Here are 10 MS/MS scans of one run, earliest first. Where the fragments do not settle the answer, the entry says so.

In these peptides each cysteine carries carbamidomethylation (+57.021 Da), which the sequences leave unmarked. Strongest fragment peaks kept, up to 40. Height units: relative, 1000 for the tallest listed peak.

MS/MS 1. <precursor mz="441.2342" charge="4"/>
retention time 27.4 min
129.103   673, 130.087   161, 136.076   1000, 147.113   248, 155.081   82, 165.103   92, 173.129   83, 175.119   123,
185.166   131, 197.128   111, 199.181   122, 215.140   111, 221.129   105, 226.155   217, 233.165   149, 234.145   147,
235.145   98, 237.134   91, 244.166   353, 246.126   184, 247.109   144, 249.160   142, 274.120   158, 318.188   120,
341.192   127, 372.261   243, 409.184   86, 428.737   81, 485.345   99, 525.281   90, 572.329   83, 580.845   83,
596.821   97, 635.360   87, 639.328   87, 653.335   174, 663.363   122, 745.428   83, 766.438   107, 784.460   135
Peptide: [-17.0265]-QYYIGDVRPSDLKPK (90%)
Source protein: Cytochrome b5 heme-binding domain-containing protein (Cyb5b, Q3TN44)
Order not shown by the fragments: Q1-R8, P9-D11
What each peak is: [(136.076, "imm Y"), (129.103, "y1-H2O"), (244.166, "y2"), (147.113, "y1"), (372.261, "y3"), (226.155, "y2-H2O"), (130.087, "y1-NH3"), (247.109, "a2"), (784.460, "y7"), (341.192, "RPS internal"), (485.345, "y4")]

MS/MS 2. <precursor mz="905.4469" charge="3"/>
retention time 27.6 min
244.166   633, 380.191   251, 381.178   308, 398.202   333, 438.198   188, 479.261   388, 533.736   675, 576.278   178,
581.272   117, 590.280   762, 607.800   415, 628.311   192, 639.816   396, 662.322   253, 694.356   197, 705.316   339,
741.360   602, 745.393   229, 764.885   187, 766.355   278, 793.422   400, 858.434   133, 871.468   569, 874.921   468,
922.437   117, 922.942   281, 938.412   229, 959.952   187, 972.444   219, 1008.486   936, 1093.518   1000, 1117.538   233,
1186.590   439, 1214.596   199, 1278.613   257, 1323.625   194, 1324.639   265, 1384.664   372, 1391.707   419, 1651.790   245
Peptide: RNSVHGDGDQLVIHGEEPPFTNAPK (90%)
Source protein: Tissue factor (F3, P20352)
Order not shown by the fragments: R1-D7, G8-D9, G15-E17, P18-A23, P24-K25
What each peak is: [(590.280, "b11++"), (533.736, "b10++"), (244.166, "y2"), (871.468, "y8"), (1186.590, "y11"), (1391.707, "b13"), (639.816, "b12++"), (766.355, "b7"), (1324.639, "y12 isotope"), (1278.613, "b12"), (662.322, "y12++"), (938.412, "b9"), (1323.625, "y12"), (628.311, "PPFTNA internal"), (764.885, "b14++"), (922.437, "b17++"), (581.272, "b11-H2O++")]

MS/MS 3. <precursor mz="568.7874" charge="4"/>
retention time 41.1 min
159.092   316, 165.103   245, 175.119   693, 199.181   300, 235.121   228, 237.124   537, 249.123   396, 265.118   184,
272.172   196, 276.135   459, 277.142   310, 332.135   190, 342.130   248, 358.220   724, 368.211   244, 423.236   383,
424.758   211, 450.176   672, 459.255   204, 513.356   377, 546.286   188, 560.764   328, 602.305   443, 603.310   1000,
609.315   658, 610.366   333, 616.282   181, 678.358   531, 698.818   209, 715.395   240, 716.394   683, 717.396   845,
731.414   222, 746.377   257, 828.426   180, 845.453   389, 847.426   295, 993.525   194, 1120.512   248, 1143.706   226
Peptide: HPDKTALIFEGTDTHWTFR (90%)
Source protein: Long-chain fatty acid transport protein 4 (Slc27a4, Q91VE0)
Order not shown by the fragments: H1-P2, D3-I8, F9-E10, G11-D13, T17-F18
What each peak is: [(175.119, "y1"), (609.315, "y4"), (423.236, "y3"), (560.764, "y9++"), (159.092, "imm W"), (847.426, "y6"), (746.377, "y5"), (1120.512, "y9"), (235.121, "b2"), (698.818, "y11++"), (332.135, "b3-H2O"), (616.282, "y10-H2O++")]

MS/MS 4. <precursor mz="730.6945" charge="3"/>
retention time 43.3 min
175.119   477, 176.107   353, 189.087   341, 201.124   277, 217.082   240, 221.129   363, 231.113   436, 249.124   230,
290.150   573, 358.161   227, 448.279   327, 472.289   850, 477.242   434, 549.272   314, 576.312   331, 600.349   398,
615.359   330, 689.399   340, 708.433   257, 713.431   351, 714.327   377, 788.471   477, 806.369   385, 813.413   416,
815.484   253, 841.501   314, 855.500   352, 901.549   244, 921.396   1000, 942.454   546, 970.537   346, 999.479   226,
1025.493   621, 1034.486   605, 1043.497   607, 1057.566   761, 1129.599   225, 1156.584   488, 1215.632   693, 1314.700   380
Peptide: ALERDEVETLIDEQCELK (90%)
Source protein: Calcium-transporting ATPase type 2C member 2 (Atp2c2, A7L9Z8)
Order not shown by the fragments: A1-V7, E13-Q14, C15-K18
What each peak is: [(921.396, "y7"), (1025.493, "b9-H2O"), (1043.497, "b9"), (1034.486, "y8"), (942.454, "b8"), (1156.584, "b10"), (813.413, "b7"), (806.369, "y6"), (549.272, "y4"), (358.161, "EVE internal")]

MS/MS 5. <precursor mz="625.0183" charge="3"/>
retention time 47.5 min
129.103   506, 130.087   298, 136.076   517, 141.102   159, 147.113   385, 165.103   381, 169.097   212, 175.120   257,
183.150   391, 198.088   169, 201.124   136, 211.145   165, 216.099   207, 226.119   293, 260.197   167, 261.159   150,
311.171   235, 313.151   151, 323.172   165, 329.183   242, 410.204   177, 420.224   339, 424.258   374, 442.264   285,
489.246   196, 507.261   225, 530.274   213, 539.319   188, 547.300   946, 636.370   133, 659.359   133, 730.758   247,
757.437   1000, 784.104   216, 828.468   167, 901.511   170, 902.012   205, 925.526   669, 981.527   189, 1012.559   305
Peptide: QSILPPPQSPAPIPFQR (99%)
Source protein: Epidermal growth factor receptor kinase substrate 8-like protein 2 (Eps8l2, Q99K30)
Order not shown by the fragments: Q1-S2, P7-Q8, P12-I13, P14-Q16
What each peak is: [(757.437, "y6"), (547.300, "y4"), (925.526, "y8"), (183.150, "LP-CO internal"), (424.258, "b4-H2O"), (420.224, "PPPQ internal"), (1012.559, "y9"), (226.119, "PQ internal"), (442.264, "b4"), (175.120, "y1"), (329.183, "b3"), (311.171, "b3-H2O"), (507.261, "PPPQS internal"), (530.274, "y4-NH3"), (169.097, "PA internal"), (216.099, "b2"), (539.319, "b5"), (410.204, "PPQS internal"), (198.088, "b2-H2O"), (828.468, "y7"), (211.145, "LP internal"), (323.172, "PPQ internal"), (141.102, "PA-CO internal"), (313.151, "PQS internal"), (201.124, "SI internal"), (636.370, "b6"), (659.359, "y12-NH3++")]

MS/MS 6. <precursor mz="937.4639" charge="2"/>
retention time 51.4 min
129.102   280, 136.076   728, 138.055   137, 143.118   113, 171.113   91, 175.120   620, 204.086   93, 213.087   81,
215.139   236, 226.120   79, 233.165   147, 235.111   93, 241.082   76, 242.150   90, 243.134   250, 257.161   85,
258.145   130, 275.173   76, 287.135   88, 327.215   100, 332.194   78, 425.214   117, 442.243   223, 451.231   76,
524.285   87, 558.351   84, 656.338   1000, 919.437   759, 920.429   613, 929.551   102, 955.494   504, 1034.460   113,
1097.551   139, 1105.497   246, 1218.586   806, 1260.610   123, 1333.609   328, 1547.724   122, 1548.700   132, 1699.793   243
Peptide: GLRDVDIADAAYYFER (99%)
Source protein: Tumor-associated calcium signal transducer 2 (Tacstd2, Q8BGV3)
Order not shown by the fragments: G1-L2, F14-E15
What each peak is: [(656.338, "b6"), (1218.586, "y10"), (919.437, "y7"), (136.076, "imm Y"), (175.120, "y1"), (955.494, "b9"), (1333.609, "y11"), (1105.497, "y9"), (1699.793, "b15"), (442.243, "b4"), (1097.551, "b11"), (1260.610, "b12"), (1547.724, "y13"), (425.214, "b4-NH3"), (143.118, "a2"), (1034.460, "y8"), (327.215, "b3"), (235.111, "AY internal"), (171.113, "b2"), (287.135, "y2-NH3"), (524.285, "b5-NH3"), (451.231, "y3")]

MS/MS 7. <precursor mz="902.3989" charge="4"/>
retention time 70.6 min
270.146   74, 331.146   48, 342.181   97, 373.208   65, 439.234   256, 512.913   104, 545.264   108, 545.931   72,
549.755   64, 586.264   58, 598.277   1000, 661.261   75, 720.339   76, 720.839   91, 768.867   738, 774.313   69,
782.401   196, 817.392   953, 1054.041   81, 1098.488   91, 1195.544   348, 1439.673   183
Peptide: TVSDCCPDFWDFCLGIPPPFPPVQGCMHGGR (60%)
What each peak is: [(598.277, "y11++"), (817.392, "y15++"), (768.867, "y14++"), (1195.544, "y11"), (439.234, "PPPF internal"), (1439.673, "y13"), (545.264, "y15+++"), (512.913, "y14+++"), (342.181, "PPF internal"), (1098.488, "y10"), (720.839, "y13++ isotope"), (720.339, "y13++"), (661.261, "PDFWD internal"), (270.146, "b3-H2O"), (774.313, "y7"), (549.755, "y10++"), (331.146, "CLG internal")]

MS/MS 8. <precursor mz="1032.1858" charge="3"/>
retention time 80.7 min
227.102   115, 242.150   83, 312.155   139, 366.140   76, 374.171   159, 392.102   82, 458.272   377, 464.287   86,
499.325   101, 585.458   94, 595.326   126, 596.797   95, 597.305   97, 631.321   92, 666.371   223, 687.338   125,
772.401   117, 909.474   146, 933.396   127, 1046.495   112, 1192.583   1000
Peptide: GKVTIPEFVWLAACCAVPGEGWAMGFIK (60%)
What each peak is: [(1192.583, "y11"), (666.371, "y6"), (374.171, "PEF internal"), (909.474, "y8"), (595.326, "y5"), (772.401, "PEFVWL internal"), (227.102, "PE internal"), (499.325, "b5"), (597.305, "y11++ isotope"), (596.797, "y11++"), (464.287, "y4")]

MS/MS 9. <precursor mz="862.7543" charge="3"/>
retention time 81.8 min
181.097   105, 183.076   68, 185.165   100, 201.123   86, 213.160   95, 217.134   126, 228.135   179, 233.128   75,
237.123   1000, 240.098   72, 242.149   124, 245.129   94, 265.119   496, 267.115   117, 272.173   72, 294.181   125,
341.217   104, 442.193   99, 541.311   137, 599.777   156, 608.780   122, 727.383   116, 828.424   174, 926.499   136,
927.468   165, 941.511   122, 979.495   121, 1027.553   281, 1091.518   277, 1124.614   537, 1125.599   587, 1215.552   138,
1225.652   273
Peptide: TYMGEDFFWAITPTAGDYILFK (90%)
Source protein: Alpha-1,3-mannosyl-glycoprotein 4-beta-N-acetylglucosaminyltransferase A (Mgat4a, Q812G0)
Order not shown by the fragments: T1-Y2, M3-I11, A15-L20, F21-K22
What each peak is: [(237.123, "a2"), (1124.614, "y10"), (265.119, "b2"), (1027.553, "y9"), (1225.652, "y11"), (926.499, "y8"), (294.181, "y2"), (442.193, "PTAGD internal")]

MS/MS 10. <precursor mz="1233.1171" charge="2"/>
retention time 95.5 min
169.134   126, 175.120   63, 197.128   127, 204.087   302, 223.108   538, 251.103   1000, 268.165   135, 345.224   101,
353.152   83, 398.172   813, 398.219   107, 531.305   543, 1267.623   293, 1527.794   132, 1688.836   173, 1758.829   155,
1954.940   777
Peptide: SYFIPVACFLNFNVFDWLGR (90%)
Source protein: Equilibrative nucleoside transporter 1 (Slc29a1, Q9JIM1)
Order not shown by the fragments: S1-Y2, P5-V6, A7-C8, F9-L10, N11-D16, L18-G19
What each peak is: [(251.103, "b2"), (398.172, "b3"), (1954.940, "y16"), (531.305, "y4"), (223.108, "a2"), (1267.623, "y10"), (1758.829, "y14"), (268.165, "PVA internal"), (1527.794, "y12"), (197.128, "PV internal"), (169.134, "PV-CO internal"), (345.224, "y3"), (175.120, "y1")]

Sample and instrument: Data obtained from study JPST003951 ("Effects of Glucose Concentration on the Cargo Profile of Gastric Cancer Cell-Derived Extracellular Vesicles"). Sample: Mus musculus. For digestion, trypsin was used. Spectrometer: Q Exactive.